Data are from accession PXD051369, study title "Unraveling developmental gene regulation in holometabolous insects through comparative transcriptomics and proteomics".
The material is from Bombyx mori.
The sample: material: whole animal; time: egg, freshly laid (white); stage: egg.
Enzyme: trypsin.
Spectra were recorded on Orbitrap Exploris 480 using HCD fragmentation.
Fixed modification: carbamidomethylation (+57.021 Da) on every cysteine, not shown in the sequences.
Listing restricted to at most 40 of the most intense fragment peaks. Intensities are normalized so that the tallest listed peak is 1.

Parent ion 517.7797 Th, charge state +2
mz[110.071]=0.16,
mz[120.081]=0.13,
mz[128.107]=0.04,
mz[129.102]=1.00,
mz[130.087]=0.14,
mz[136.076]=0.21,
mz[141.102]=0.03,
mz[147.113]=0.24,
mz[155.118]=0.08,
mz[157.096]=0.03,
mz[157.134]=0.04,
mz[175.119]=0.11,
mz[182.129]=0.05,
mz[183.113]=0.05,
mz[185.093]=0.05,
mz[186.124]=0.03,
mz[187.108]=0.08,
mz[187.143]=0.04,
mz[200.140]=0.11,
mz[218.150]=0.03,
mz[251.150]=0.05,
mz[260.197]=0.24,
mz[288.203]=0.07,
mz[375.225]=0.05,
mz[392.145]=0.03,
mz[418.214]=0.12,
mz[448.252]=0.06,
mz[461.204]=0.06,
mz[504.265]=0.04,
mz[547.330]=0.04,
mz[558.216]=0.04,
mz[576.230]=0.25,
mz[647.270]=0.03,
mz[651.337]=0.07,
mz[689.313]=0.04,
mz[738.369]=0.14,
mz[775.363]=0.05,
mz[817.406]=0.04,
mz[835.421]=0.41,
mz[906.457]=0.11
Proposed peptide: KAPSFEDLK
ID confidence: 99%
Other candidates: none
Mods: none
Theoretical neutral mass: 1033.5444 Da
Precursor error: +0.4 ppm
Share of listed intensity explained: 75%
Bond coverage: 8 of 8
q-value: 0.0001
Order not fixed by the main ion series: none
Annotation:
120.081 immonium F
129.102 y(1)-H2O+
130.087 y(1)-NH3+
147.113 y(1)+
157.096 internal PS-CO
182.129 b(2)-H2O+
183.113 b(2)-NH3+
185.093 internal PS
200.140 b(2)+
260.197 y(2)+
375.225 y(3)+
392.145 internal FED
418.214 y(7)++
461.204 internal PSFE
504.265 y(4)+
576.230 internal PSFED
651.337 y(5)+
689.313 internal PSFEDL
738.369 y(6)+
775.363 b(7)+
817.406 y(7)-H2O+
835.421 y(7)+
906.457 y(8)+